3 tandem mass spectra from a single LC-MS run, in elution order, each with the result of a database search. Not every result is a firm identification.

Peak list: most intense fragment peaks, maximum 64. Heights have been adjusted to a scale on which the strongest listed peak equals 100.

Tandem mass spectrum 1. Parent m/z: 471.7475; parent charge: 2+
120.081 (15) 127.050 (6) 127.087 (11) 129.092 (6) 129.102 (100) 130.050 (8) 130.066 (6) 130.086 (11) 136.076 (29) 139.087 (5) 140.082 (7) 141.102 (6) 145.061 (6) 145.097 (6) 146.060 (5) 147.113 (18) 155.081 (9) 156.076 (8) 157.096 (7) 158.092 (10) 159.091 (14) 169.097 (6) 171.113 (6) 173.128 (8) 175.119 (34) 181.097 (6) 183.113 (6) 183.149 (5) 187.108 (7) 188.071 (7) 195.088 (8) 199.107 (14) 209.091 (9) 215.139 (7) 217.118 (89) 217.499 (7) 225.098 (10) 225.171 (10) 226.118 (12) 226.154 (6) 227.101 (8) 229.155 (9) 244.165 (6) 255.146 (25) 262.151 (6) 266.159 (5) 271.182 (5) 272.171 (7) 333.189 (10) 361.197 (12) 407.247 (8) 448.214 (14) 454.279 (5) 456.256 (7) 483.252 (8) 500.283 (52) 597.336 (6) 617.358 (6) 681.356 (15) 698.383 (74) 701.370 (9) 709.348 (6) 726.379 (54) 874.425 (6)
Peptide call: RITEPEPT
Certainty: tentative, 50%
Competing matches: something else, tentative, 50%
Explained peaks: 217.12 -> y2 | 698.38 -> a6 | 726.38 -> b6 | 500.28 -> b4 | 199.11 -> y2-H2O | 483.25 -> b4-NH3 | 597.34 -> b5 | 709.35 -> b6-NH3

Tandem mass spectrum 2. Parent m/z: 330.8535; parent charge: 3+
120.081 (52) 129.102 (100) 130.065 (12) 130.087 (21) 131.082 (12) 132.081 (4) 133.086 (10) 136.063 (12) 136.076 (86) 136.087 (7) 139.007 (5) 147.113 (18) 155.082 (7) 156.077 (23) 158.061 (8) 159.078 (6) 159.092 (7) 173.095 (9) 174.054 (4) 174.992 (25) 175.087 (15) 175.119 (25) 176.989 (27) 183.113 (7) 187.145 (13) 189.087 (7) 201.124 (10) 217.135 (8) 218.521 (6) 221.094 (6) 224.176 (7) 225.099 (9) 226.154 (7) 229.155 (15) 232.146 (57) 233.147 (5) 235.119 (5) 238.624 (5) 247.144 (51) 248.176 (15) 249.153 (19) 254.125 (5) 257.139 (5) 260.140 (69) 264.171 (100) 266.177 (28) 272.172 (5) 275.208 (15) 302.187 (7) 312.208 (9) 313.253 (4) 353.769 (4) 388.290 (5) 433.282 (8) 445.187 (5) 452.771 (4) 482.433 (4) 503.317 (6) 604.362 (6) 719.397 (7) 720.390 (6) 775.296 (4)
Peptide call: GTLDTDIKK
Certainty: good, 90%
Bond coverage: 7 of 8
Order taken from the database: G1-T2
Explained peaks: 129.10 -> y1-H2O | 130.09 -> y1-NH3 | 147.11 -> y1 | 275.21 -> y2 | 131.08 -> a2 | 719.40 -> y6 | 503.32 -> y4 | 604.36 -> y5 | 159.08 -> b2 | 388.29 -> y3

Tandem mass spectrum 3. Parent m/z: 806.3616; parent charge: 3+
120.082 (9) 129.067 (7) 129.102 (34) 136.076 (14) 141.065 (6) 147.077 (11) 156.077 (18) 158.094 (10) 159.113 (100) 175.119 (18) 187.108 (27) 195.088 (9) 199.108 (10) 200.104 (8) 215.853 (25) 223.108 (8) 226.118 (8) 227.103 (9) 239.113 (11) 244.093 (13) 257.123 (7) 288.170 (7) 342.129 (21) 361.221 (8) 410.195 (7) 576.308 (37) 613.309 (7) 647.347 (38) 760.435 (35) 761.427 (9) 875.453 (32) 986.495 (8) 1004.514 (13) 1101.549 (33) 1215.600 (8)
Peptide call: SVDGAASGHDSSMNPEDLASQSVR
Certainty: good, 85%
Competing matches: something else, speculative, 15%
Bond coverage: 10 of 23
Order taken from the database: S1-V2, D3-M13, S20-Q21, S22-V23
Explained peaks: 159.11 -> a2 | 647.35 -> y6 | 576.31 -> y5 | 760.44 -> y7 | 1101.55 -> y10 | 875.45 -> y8 | 187.11 -> b2 | 342.13 -> PED internal | 175.12 -> y1 | 244.09 -> DGA internal | 1004.51 -> y9 | 158.09 -> y1-NH3 | 199.11 -> PE-CO internal | 227.10 -> PE internal | 195.09 -> GH internal | 200.10 -> GAA internal | 1215.60 -> y11 | 361.22 -> y3 | 986.50 -> y9-H2O | 129.07 -> GA internal

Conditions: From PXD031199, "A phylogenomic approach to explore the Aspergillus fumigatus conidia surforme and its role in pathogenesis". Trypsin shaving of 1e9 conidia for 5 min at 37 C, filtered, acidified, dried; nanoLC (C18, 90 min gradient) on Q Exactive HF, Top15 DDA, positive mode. The sample: material: conidial surface peptides (trypsin shaving); medium: potato dextrose agar. Cleaved with trypsin. For these measurements the instrument was Q Exactive HF.